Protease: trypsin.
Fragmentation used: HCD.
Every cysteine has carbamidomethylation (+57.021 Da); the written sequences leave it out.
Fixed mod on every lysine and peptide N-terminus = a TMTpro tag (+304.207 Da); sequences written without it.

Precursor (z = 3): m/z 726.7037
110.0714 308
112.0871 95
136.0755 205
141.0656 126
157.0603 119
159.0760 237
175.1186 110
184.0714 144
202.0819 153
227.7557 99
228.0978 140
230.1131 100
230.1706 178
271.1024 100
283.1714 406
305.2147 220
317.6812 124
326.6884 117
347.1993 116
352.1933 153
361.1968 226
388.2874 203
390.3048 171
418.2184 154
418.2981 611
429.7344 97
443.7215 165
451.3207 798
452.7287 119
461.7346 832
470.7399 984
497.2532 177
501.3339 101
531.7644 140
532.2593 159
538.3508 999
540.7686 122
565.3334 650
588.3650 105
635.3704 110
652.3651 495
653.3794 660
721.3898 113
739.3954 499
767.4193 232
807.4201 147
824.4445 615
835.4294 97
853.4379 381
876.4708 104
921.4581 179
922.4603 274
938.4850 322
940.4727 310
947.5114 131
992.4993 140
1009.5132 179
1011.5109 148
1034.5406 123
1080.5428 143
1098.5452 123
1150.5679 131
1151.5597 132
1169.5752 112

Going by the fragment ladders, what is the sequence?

Precursor neutral mass is 2177.089 Da (m/z 726.7037, charge state 3+).

y ions: C-terminus first, starting mass water plus a proton (19.018):
y1 451.3207: +432.3029 = K(+304.21)
y2 538.3508: +87.0301 = S
y3 653.3794: +115.0286 = D
y4 767.4193: +114.0399 = N
y5 824.4445: +57.0252 = G
y6 938.4850: +114.0405 = N
y7 1009.5132: +71.0282 = A
The whole peptide (MH+) lies 1168.58 above the last y ion, matching an unresolved gap

Beginning at a proton (1.007), read the b ions from the N-terminus:
b1 418.2981: +417.2908 = L/I with the terminal +304.21
b2 565.3334: +147.0353 = M(+15.99)
b3 652.3651: +87.0317 = S
b4 739.3954: +87.0303 = S
b5 853.4379: +114.0425 = N
b6 940.4727: +87.0348 = S
b7 1011.5109: +71.0382 = A
b8 1098.5452: +87.0343 = S
b9 1169.5752: +71.0300 = A

The peptide comes out as IM[Oxidation]SSNSASAANGNDSK, calculated mass 2177.088 Da. The steps do not tell L from I, so the letters chosen there are not shown by the ladders.

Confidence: firm
Fragment assignments: int SA-H2O 141.07, int SA 159.08, int SN-H2O 184.07, int SN 202.08, int ASA 230.11, whole tag 305.21, a1 390.30, b1 418.30, y1 451.32, b2-CH4SO 501.33, y2 538.35, b2 565.33, b3-CH4SO 588.37, y3-H2O 635.37, b3 652.37, y3 653.38, b4-H2O 721.39, b4 739.40, y4 767.42, y5-NH3 807.42, y5 824.44, b5-H2O 835.43, b5 853.44, b6-CH4SO 876.47, y6-NH3 921.46, b6-H2O 922.46, y6 938.49, b6 940.47, b7-CH4SO 947.51, y7-NH3 992.50, y7 1009.51, b7 1011.51, b8-CH4SO 1034.54, b8 1098.55, y9-NH3 1150.57, b9-H2O 1151.56, b9 1169.58